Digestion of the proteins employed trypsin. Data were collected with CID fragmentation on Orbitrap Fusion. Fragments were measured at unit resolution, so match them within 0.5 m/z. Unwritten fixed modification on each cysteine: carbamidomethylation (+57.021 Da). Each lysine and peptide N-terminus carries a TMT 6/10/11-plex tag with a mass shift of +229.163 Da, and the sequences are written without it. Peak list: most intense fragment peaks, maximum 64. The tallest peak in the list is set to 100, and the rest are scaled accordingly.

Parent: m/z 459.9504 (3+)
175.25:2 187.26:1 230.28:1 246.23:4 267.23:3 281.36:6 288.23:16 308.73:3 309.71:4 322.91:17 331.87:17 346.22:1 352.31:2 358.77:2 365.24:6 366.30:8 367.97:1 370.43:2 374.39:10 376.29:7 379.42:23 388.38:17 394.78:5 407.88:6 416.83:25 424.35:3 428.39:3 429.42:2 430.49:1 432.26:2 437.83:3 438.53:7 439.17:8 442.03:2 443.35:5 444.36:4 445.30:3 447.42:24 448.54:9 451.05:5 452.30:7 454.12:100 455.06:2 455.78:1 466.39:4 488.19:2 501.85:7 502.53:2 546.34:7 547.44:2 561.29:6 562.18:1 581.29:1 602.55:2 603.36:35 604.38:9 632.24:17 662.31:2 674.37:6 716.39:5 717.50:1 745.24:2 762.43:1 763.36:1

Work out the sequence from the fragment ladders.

A precursor at m/z 459.9504 with charge 3+ means a neutral mass of 1376.829 Da.

The y-ion series, read from the C-terminus, with a start of 19.018 (water plus a proton):
y1 376.29: +357.27 = K(+229.16)
y2 447.42: +71.13 = A
y3 546.34: +98.92 = V
y4 603.36: +57.02 = G
y5 716.39: +113.03 = L/I
MH+ exceeds the last y ion by 661.45, corresponding to unidentified residues

The b ladder begins at 1.007 (a proton) and is read from the N-terminus:
b2 424.35: +423.34 = possibly G + H, or P + P, after taking off the terminal +229.16 (order not shown)
b3 561.29: +136.94 = H
b4 662.31: +101.02 = T

The steps fix [423.34]HTLGVAK, where a mass stands for residues that they leave open. Read L as L or I.

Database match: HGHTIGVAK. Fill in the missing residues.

423.34 Da is [TMT6plex]-HG, whose residues add up to 423.243.
Whole peptide: calculated 1376.829 Da, measured 1376.829.

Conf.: almost certain
Fragment assignments:
mz,ion
322.91,b4-H2O^2+
331.87,b4^2+
376.29,y1
379.42,b5-H2O^2+
388.38,b5^2+
416.83,b6^2+
424.35,b2
447.42,y2
448.54,y2 isotope
454.12,prec-H2O^3+
466.39,b7^2+
501.85,b8^2+
546.34,y3
547.44,y3 isotope
561.29,b3
562.18,b3 isotope
603.36,y4
604.38,y4 isotope
662.31,b4
716.39,y5
717.50,y5 isotope